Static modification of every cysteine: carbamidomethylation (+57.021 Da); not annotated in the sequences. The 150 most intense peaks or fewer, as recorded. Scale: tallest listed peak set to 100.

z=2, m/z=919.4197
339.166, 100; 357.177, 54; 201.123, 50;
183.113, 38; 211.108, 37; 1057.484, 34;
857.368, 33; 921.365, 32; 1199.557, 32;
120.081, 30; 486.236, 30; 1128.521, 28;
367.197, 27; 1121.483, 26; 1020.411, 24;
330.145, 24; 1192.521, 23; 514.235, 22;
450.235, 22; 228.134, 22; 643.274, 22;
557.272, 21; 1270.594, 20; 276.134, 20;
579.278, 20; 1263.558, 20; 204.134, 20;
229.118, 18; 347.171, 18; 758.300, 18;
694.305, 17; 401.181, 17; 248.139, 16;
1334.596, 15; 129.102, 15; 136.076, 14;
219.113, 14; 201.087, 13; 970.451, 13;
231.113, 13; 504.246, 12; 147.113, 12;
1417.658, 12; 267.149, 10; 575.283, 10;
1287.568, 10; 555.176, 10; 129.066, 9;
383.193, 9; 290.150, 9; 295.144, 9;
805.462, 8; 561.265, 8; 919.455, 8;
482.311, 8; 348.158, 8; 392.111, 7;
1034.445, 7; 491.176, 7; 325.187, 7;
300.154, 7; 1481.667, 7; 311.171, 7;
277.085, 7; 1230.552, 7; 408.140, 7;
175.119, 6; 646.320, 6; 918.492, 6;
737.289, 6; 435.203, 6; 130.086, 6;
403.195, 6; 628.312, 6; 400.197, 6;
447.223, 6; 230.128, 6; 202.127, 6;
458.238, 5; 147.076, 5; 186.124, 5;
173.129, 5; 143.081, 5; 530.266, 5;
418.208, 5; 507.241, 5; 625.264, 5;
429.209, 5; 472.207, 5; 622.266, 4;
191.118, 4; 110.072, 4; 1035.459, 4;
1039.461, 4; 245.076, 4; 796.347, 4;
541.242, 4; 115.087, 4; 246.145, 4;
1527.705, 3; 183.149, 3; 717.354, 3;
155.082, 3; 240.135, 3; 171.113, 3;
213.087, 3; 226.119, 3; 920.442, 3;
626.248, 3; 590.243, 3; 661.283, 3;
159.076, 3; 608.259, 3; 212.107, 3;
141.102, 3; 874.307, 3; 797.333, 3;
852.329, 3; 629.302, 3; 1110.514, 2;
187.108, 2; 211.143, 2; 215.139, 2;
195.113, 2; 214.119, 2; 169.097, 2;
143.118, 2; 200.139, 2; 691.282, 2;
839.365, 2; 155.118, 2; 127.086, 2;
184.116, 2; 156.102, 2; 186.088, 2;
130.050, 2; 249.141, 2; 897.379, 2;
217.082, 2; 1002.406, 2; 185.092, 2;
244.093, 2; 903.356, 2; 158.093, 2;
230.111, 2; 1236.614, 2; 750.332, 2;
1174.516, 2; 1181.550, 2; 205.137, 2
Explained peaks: y1 = 147.113; y2 = 204.134; y3 = 367.197; y4 = 514.235; y5 = 643.274; y6 = 758.300; y7 = 921.365; y8 = 1034.445; y9 = 1121.483; y10 = 1192.521; y11 = 1263.558; y12 = 1334.596; y13 = 1481.667; b2 = 229.118; b3 = 357.177; b4 = 504.246; b5 = 575.283; b6 = 646.320; b7 = 717.354; y1-H2O = 129.102; y1-NH3 = 130.086; y2-H2O = 186.124; y2-NH3 = 187.108; y4-CH4SO = 450.235; y5-CH4SO = 579.278; y5-H2O = 625.264; y5-NH3 = 626.248; y6-CH4SO = 694.305; y7-CH4SO = 857.368; y7-H2O = 903.356; y8-CH4SO = 970.451; y9-CH4SO = 1057.484; y10-CH4SO = 1128.521; y10-H2O = 1174.516; y11-CH4SO = 1199.557; y12-CH4SO = 1270.594; y13-CH4SO = 1417.658; b2-H2O = 211.108; b3-H2O = 339.166; b4-H2O = 486.236; b5-H2O = 557.272; b6-H2O = 628.312; a2 = 201.123; int. AA-CO = 115.087; int. AA = 143.081; int. AS = 159.076; int. FA-CO = 191.118; int. VQ-CO = 200.139; int. AAA = 214.119; int. DE-CO = 217.082; int. FA = 219.113; int. VQ = 228.134; int. AAS = 230.111; int. DE = 245.076; int. QF-CO = 248.139; int. QF = 276.134; int. EM[+15.9949] = 277.085; int. FAA = 290.150; int. QFA = 347.171; int. DEM[+15.9949] = 392.111; int. YDE = 408.140; int. QFAA = 418.208; int. YDEM[+15.9949] = 555.176; F immonium = 120.081; Y immonium = 136.076; a2 13C = 202.127; y2 13C = 205.137; int. QF-CO 13C = 249.141
Candidates: {"EVQFAAASIYDEM[+15.9949]YGK": 0.99}
Chemical formula: C82H120N18O28S
Theoretical neutral mass: 1836.8240 Da
Bonds covered: 14 of 15
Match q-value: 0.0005
Protein: Arginine-hydroxylase NDUFAF5, mitochondrial (LOC118280430, A0A9R0DJ64)
Taxon: Spodoptera frugiperda
Order not fixed by the main ion series: E1-V2

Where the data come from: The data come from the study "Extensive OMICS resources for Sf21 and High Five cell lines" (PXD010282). The study's record names Spodoptera frugiperda and Trichoplusia ni. The sample: strain: Sf21; material: cells; extract: tryptic peptides, high pH reversed-phase prefractionated; method: MaxQuant Andromeda peak list, HCD FTMS. Enzyme: trypsin. The software merged each recognised isotope cluster into one peak at charge 1.